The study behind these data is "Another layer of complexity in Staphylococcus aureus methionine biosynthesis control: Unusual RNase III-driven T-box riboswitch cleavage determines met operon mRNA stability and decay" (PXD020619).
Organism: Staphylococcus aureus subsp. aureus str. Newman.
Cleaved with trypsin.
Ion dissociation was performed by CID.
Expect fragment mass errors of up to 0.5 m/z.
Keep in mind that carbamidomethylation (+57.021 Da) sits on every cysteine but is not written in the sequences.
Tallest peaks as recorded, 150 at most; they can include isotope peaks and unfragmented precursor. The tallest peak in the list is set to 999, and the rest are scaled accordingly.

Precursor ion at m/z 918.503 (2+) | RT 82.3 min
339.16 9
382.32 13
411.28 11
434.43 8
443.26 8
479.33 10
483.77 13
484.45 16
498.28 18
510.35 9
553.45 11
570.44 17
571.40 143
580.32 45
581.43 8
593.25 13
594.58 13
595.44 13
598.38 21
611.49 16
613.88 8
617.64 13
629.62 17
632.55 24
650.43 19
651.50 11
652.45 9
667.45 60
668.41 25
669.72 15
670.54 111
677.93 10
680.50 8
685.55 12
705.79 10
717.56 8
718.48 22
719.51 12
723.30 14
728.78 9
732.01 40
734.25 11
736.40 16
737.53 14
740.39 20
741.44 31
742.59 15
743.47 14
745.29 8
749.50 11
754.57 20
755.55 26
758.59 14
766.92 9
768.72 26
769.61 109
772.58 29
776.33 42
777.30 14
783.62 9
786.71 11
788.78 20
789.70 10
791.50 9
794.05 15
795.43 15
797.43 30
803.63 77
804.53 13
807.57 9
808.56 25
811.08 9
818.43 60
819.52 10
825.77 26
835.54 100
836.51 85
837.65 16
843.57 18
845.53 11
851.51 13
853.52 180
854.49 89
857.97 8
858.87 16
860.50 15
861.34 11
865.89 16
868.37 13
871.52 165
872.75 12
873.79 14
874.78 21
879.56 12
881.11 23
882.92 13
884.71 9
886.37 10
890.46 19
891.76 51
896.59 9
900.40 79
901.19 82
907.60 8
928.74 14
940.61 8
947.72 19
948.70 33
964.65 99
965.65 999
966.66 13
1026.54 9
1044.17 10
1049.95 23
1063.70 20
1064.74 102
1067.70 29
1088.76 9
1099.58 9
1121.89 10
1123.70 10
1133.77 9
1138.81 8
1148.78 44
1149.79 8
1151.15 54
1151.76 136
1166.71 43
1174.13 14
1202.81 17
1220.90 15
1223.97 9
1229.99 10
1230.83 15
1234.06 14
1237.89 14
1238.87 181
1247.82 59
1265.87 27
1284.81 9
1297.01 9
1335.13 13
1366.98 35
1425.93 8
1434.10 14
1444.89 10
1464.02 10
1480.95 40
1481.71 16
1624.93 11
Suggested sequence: ELINQSSVPVVVSGTNGK(+8) (confidence 0.99)
PTMs: a heavy SILAC label on K18
Matched intensity: 53%
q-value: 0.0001
Protein's organism: Staphylococcus aureus
Precursor neutral mass: 1834.991 Da
Identified fragments: 571.40 y6, 580.32 b5-H2O, 598.38 b5, 667.45 b6-H2O, 670.54 y7, 732.01 y15-H2O^2, 755.55 b7-NH3, 769.61 y8, 772.58 b7, 853.52 b8-H2O, 871.52 b8, 948.70 y10-NH3, 965.65 y10, 966.66 y10 iso1, 1064.74 y11, 1067.70 b10, 1148.78 b11-H2O, 1149.79 b11-H2O iso1, 1151.76 y12, 1166.71 b11, 1238.87 y13, 1247.82 b12-H2O, 1265.87 b12, 1366.98 y14, 1480.95 y15